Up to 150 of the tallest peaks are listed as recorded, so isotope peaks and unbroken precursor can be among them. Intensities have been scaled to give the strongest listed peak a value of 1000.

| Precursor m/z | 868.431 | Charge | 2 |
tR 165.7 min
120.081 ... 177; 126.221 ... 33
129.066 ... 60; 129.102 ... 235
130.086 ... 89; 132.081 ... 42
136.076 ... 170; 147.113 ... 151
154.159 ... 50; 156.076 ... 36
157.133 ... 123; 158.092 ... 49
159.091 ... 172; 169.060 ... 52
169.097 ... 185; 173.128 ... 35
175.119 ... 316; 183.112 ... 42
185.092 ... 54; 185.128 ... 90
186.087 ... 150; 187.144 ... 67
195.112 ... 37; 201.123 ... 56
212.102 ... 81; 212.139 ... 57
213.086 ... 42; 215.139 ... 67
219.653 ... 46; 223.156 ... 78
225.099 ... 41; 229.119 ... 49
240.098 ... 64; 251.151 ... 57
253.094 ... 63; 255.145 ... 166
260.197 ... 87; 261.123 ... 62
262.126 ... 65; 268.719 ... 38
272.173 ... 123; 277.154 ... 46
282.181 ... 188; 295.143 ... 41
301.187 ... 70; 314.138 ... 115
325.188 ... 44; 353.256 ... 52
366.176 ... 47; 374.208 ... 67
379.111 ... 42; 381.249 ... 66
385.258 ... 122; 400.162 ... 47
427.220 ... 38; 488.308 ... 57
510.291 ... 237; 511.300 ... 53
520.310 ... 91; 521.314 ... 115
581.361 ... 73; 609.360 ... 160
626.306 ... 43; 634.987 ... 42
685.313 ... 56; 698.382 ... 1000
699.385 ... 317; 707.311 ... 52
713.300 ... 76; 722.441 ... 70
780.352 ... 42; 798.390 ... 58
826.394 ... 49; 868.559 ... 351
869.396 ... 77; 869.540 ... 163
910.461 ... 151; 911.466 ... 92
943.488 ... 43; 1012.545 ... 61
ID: GQQFDHLPDPSELPR
Match confidence: 0.99
Elemental formula: C76H114N22O25
Intensity explained: 37%
Bonds covered: 7 of 14
Source protein: Calcium-transporting ATPase (CHLRE_12g505350v5, A0A2K3D2Z5)
Protein positions: 398-412
Protein's organism: Chlamydomonas reinhardtii
Peptide ends: one end was not made by the enzyme
Assigned peaks: 698.382 is y6; 699.385 is y6 M+1; 175.119 is y1; 120.081 is imm. F; 255.145 is y2-NH3; 910.461 is y8; 186.087 is b2; 272.173 is y2; 385.258 is y3; 911.466 is y8 M+1; 713.300 is b6; 798.390 is a7; 169.060 is b2-NH3; 158.092 is a2; 826.394 is b7; 366.176 is DHL internal; 400.162 is FDH internal; 427.220 is PSEL internal

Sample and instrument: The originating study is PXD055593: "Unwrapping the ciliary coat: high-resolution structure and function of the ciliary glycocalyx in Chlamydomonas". Origin (species): Chlamydomonas reinhardtii. The study characterises the ciliary glycocalyx of Chlamydomonas reinhardtii, whose main component is the mucin-like glycoprotein FMG1B, using cryo-EM, cryo-ET and proteomics, and compares wild type with fmg1b and fmg1a-fmg1b mutants. The runs deposited here are in-source CID LC-MS/MS analyses of isolated cilia from the wild-type strain, used to identify N-glycosites of FMG1B. The sample: strain: M32; genotype: wild type; material: isolated cilia. Proteolytic enzyme: trypsin. Acquired on Q Exactive HF with HCD.